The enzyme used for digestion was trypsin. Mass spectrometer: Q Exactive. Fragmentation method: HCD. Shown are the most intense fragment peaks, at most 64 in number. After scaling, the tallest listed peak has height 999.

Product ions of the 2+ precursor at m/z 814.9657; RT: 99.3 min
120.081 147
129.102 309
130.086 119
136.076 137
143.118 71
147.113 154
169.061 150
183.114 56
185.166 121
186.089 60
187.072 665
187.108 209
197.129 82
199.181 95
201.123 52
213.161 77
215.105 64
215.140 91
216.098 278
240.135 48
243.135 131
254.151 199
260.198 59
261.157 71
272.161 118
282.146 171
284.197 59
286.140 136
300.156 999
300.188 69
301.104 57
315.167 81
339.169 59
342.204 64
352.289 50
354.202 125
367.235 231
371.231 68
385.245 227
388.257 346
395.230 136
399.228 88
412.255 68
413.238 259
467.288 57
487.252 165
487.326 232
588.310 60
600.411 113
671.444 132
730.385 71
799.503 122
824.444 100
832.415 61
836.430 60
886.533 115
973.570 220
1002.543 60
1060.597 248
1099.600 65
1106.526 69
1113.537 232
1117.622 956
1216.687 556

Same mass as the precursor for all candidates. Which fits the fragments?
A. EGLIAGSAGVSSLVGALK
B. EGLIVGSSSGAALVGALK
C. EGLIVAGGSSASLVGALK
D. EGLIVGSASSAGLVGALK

Chosen: B (EGLIVGSSSGAALVGALK).

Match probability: 99%
Explained peaks: 129.102 -> y1-H2O; 130.086 -> y1-NH3; 147.113 -> y1; 169.061 -> b2-H2O; 185.166 -> IV-CO internal; 187.072 -> b2; 213.161 -> IV internal; 216.098 -> SGA internal; 260.198 -> y2; 272.161 -> a3; 282.146 -> b3-H2O; 284.197 -> GLI internal; 300.156 -> b3; 371.231 -> y4-NH3; 385.245 -> a4; 388.257 -> y4; 395.230 -> b4-H2O; 413.238 -> b4; 487.326 -> y5; 600.411 -> y6; 671.444 -> y7; 799.503 -> y9; 886.533 -> y10; 973.570 -> y11; 1060.597 -> y12; 1099.600 -> y13-H2O; 1117.622 -> y13; 1216.687 -> y14